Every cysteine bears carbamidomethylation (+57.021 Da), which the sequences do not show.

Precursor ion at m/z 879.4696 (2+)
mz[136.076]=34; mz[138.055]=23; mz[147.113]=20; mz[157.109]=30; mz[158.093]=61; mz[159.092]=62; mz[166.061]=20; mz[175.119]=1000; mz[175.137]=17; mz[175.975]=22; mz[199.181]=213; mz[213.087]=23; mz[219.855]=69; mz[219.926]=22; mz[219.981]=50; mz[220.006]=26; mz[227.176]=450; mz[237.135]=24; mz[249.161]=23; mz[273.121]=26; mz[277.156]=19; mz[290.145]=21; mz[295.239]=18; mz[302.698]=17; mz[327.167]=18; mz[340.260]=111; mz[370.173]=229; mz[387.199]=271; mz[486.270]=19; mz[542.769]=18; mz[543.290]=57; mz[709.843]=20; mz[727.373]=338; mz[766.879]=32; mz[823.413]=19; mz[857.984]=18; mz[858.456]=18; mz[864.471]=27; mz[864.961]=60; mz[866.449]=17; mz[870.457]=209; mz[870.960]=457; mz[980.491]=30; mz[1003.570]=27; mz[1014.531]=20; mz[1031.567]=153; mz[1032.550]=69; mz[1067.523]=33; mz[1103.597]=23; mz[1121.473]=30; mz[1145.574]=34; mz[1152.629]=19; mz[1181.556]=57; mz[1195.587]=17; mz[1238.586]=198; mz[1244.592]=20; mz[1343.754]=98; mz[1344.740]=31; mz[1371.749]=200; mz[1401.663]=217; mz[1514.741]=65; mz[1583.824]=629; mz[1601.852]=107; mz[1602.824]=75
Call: LLIYGNSNRPSGVPDR
Confidence: high, 99%
Modifications: none; Mass error: +1.5 ppm; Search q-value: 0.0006; Source protein: Immunoglobulin lambda variable 1-40 (IGLV1-40, P01703); Residues: 67-82; Species: Homo sapiens; Observed mass: 1756.925 Da; Stretches of unproven order: Y4-R9, P10-S11
Peak annotations:
- 136.076: immonium Y
- 157.109: y1-H2O
- 158.093: y1-NH3
- 175.119: y1
- 199.181: a2
- 213.087: internal-PD
- 227.176: b2
- 249.161: internal-IY-CO
- 273.121: y2-NH3
- 277.156: internal-IY
- 290.145: y2
- 340.260: b3
- 370.173: y3-NH3
- 387.199: y3
- 486.270: y4
- 543.290: y5
- 709.843: y13(2+)
- 727.373: y7
- 866.449: y8-NH3
- 870.457: p-H2O(2+)
- 870.960: p-NH3(2+)
- 980.491: y9-NH3
- 1003.570: a9
- 1014.531: b9-NH3
- 1031.567: b9
- 1067.523: y10-NH3
- 1181.556: y11-NH3
- 1238.586: y12-NH3
- 1343.754: a13
- 1371.749: b13
- 1401.663: y13-NH3
- 1514.741: y14-NH3
- 1583.824: b15

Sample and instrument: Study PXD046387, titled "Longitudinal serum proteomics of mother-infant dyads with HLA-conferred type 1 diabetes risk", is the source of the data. Biological source: Homo sapiens. Serum proteomes were profiled longitudinally in mother-infant dyads with HLA-conferred type 1 diabetes susceptibility, where infants were weaned to extensively hydrolyzed or regular infant formula. Maternal samples were taken in pregnancy, at delivery and postpartum, and infant samples from cord blood onward, to study feeding effects, dyad correlations and perinatal and age-related changes. Recorded for this sample: material: serum; clinical group: HLA-conferred type 1 diabetes risk. Digestion enzyme: trypsin. Precursors were fragmented using HCD; instrument: Q Exactive HF.